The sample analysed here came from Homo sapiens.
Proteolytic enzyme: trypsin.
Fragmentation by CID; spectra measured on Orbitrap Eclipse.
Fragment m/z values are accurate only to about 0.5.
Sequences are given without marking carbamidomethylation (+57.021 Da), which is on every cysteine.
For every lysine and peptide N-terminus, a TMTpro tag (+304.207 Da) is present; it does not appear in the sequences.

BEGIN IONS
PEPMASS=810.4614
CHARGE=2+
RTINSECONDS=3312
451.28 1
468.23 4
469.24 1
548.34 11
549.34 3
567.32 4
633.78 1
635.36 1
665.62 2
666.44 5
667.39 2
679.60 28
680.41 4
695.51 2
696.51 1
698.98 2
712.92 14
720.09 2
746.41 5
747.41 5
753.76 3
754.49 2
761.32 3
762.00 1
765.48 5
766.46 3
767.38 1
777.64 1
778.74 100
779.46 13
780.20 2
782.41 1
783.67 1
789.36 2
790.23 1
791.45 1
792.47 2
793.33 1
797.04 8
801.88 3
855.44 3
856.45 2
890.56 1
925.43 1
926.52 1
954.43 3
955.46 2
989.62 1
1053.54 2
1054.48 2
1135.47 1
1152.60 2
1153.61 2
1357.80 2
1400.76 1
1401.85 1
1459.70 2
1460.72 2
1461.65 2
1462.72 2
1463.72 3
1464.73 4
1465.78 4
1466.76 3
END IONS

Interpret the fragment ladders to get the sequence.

The precursor at m/z 810.4614, charge 2+, has a neutral mass of 1618.908 Da.

y series read C-terminus first; origin at water plus a proton (19.018):
y(n) 695.51: +676.49 = an open gap
y(n) 855.44: +159.93 = C(+57.02)
y(n) 954.43: +98.99 = V
y(n) 1053.54: +99.11 = V
y(n) 1152.60: +99.06 = V
Last y ion to MH+: 467.32 = Y with the terminal +304.21

b ladder from the N-terminus, baseline proton = 1.007:
b1 468.23: +467.22 = Y with the terminal +304.21
b2 567.32: +99.09 = V
b3 666.44: +99.12 = V
b4 765.48: +99.04 = V
b6 1357.80: +592.32 = possibly C(+57.02) + K(+304.21)
Between the last b ion and the whole peptide (MH+ - H2O): 244.10 = possibly D + E, or F + P, or L/I + M, or M(+15.99) + P

From b 1357.80, y 695.51 and the neutral mass: 432.39 = K(+304.21)

These singly charged ions give only part of the sequence: YVVVCK[244.10 Da].

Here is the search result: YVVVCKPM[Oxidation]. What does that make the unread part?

PM[Oxidation] accounts for the 244.10 gap (calc. 244.088).
Peptide mass: 1618.907 Da (calculated).

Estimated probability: 99%
Identified fragments:
- y3+, 695.51
- y4+, 855.44
- y5+, 954.43
- y6+, 1053.54
- y7+, 1152.60
- b1+, 468.23
- b2+, 567.32
- b3+, 666.44
- b4+, 765.48
- b6+, 1357.80
- b6++, 679.60
- b1+ iso1, 469.24
- b3+ iso1, 667.39
- y3+ iso1, 696.51
- b4+ iso1, 766.46
- y4+ iso1, 856.45
- y5+ iso1, 955.46
- y7+ iso1, 1153.61